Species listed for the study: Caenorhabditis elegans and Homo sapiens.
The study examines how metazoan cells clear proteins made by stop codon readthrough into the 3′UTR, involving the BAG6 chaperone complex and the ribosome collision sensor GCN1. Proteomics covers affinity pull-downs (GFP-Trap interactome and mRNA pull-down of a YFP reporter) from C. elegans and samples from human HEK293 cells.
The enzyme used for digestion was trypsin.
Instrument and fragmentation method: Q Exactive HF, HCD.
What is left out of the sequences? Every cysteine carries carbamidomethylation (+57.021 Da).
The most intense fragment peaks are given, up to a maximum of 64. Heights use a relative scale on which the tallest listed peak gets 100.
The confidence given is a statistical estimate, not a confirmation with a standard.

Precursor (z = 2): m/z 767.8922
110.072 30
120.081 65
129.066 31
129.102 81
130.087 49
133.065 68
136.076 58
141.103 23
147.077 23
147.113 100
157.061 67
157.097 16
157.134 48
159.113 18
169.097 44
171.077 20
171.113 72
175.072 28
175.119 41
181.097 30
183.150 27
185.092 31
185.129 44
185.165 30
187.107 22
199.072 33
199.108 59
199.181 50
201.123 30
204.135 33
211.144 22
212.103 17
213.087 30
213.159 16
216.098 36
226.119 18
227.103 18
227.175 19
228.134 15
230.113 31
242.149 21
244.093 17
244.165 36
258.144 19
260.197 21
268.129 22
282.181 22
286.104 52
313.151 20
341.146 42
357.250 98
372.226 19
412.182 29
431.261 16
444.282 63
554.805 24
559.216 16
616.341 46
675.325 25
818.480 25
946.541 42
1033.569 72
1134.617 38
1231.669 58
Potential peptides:
  SSEPTSGANFLSPLK [near certain]
Precursor error: +1.5 ppm | Matched intensity: 41% | Backbone bonds with an ion: 10 of 14 | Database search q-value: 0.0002
What each peak is: 120.081 (immonium F); 129.102 (y1-H2O); 130.087 (y1-NH3); 147.077 (a2); 147.113 (y1); 157.061 (b2-H2O); 175.072 (b2); 216.098 (int(SGA)); 260.197 (y2); 286.104 (b3-H2O); 357.250 (y3); 444.282 (y4); 616.341 (y12^2+); 818.480 (y7); 946.541 (y9); 1033.569 (y10); 1134.617 (y11); 1231.669 (y12)